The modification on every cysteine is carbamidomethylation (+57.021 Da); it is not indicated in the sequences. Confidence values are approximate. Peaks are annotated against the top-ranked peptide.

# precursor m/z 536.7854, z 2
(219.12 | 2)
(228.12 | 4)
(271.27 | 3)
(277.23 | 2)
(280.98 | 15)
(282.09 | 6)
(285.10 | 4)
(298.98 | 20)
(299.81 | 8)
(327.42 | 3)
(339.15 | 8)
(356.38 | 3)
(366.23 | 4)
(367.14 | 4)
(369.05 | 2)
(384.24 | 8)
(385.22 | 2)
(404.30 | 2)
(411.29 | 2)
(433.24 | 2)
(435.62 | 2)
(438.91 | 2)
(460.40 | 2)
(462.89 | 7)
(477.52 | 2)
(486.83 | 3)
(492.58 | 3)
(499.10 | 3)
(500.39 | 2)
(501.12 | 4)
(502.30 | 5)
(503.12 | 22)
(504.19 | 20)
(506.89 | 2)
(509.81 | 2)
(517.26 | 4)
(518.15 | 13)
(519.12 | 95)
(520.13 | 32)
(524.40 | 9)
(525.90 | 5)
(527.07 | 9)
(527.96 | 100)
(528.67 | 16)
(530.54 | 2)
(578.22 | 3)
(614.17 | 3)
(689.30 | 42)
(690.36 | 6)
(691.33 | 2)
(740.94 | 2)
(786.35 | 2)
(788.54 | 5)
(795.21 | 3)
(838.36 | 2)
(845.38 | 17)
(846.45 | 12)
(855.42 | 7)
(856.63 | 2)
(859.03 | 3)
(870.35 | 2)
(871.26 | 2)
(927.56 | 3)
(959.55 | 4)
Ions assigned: 228.12 (b2), 285.10 (b3), 366.23 (b4-H2O), 367.14 (b4-NH3), 384.24 (b4), 385.22 (b4 isotope), 404.30 (y4), 501.12 (y5-H2O), 519.12 (y5), 520.13 (y5 isotope), 527.96 (precursor-H2O++), 528.67 (precursor-NH3++), 689.30 (y7), 690.36 (y7 isotope), 838.36 (b9-NH3), 845.38 (y9), 846.45 (y9 isotope), 855.42 (b9), 959.55 (y10)
Best candidate: LNGVGLDGEAK
Estimated confidence: 99%
Mods: none
Precursor error: +0.2 ppm
Share of listed intensity explained: 61%
Bond coverage: 7 of 10
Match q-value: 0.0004
Source protein: oligopeptidase A (KP509_12G069900, A0A8T2TK49)
Measured neutral mass: 1071.556 Da

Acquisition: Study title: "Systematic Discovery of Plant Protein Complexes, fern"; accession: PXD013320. Species: Ceratopteris richardii. Sample details: run type: fraction series; material: frond extract; extract: native extract, size exclusion chromatography. Digest: trypsin. What were the spectra measured on? Orbitrap Fusion. The fragment scans are low resolution (about ±0.5 m/z).